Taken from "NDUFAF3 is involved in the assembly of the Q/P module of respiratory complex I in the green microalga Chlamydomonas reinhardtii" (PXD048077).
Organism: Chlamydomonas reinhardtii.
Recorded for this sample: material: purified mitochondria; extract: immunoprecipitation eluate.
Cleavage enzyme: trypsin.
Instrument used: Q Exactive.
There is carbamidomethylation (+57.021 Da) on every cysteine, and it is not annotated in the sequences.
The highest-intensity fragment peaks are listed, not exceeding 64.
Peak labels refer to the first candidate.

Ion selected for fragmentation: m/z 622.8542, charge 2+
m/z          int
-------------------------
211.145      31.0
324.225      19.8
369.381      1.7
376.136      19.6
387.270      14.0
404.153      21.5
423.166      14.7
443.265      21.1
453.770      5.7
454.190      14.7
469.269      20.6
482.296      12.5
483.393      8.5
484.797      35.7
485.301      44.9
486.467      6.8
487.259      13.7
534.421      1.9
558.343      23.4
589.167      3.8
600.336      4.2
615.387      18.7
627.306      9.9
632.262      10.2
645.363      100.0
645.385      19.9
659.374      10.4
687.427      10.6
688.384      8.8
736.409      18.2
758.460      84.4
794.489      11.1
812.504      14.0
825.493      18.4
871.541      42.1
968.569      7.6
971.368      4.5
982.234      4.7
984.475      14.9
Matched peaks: 558.343 = y5 | 645.363 = y6 +S | 758.460 = y7 +L | 871.541 = y8 +L | 484.797 = y9^2+ +P | 487.259 = b4 | 600.336 = b5 +L | 211.145 = internal-PL
Candidate: FEPLLSALAQR
Confidence: confident
Elemental formula: C57H93N15O16
Monoisotopic mass: 1243.6925 Da
Matched intensity: 45%
Bonds covered: 5 of 10
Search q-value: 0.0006
Taxon: Chlamydomonas reinhardtii
Stretches of unproven order: F1-E2, A7-R11